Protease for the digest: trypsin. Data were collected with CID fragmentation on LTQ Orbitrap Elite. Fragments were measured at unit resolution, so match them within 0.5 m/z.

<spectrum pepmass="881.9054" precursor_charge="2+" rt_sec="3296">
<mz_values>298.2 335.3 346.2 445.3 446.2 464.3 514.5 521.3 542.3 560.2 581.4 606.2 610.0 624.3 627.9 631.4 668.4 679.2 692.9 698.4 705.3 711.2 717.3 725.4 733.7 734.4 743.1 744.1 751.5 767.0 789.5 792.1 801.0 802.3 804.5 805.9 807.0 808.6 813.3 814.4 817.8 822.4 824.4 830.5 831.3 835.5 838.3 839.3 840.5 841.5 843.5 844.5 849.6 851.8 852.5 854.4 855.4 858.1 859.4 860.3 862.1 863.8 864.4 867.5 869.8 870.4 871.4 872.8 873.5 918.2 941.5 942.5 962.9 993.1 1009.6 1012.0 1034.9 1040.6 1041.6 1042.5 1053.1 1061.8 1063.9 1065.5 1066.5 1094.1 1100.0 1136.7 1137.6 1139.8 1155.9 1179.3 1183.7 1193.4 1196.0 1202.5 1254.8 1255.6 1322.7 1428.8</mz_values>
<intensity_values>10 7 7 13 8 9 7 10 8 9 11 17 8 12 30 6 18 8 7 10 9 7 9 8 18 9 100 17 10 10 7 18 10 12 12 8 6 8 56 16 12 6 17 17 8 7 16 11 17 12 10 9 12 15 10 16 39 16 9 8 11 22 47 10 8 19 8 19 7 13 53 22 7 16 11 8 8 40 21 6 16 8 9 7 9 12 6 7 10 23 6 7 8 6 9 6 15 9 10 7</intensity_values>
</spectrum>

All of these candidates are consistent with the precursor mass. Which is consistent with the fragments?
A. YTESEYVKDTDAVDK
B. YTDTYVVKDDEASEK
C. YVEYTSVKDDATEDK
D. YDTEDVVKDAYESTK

Option D: YDTEDVVKDAYESTK. b and y ions matched to peaks: 5 for A, 4 for B, 3 for C and 16 for D.

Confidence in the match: almost certain, 99%
Matched peaks:
m/z 743.1: y13++
m/z 813.3: y7
m/z 941.5: y8
m/z 1040.6: y9
m/z 627.9: y11++
m/z 1139.8: y10
m/z 942.5: y8 isotope
m/z 1041.6: y9 isotope
m/z 872.8: precursor-H2O++
m/z 606.2: b5-H2O
m/z 814.4: y7 isotope
m/z 1254.8: y11
m/z 804.5: b7-H2O
m/z 624.3: b5
m/z 698.4: y6
m/z 1255.6: y11 isotope
m/z 705.3: b6-H2O
m/z 464.3: y4
m/z 335.3: y3
m/z 1136.7: b10
m/z 1428.8: b12
m/z 1065.5: b9
m/z 822.4: b7